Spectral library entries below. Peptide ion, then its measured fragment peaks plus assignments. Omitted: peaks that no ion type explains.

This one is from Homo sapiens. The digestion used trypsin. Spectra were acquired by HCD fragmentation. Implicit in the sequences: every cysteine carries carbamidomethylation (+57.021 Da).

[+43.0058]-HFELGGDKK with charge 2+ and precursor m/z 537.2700
[120.0813,1417] imm. F
[129.1023,6269] y1-H2O+
[130.0867,2207] y1-NH3+
[147.1129,4338] y1+
[153.0772,3272] a1+
[181.0720,5112] b1+
[257.1971,728] y2-H2O+
[258.1808,527] y2-NH3+
[275.2078,7701] y2+
[328.1393,1243] b2+
[457.1834,1759] b3+
[504.2761,4103] y5+
[528.7589,6735] prec-NH3++
[599.3472,489] y6-H2O+
[617.3590,5311] y6+
[728.3902,1318] y7-H2O+
[746.4061,4798] y7+
[893.4730,10000] y8+
Confidence: 99%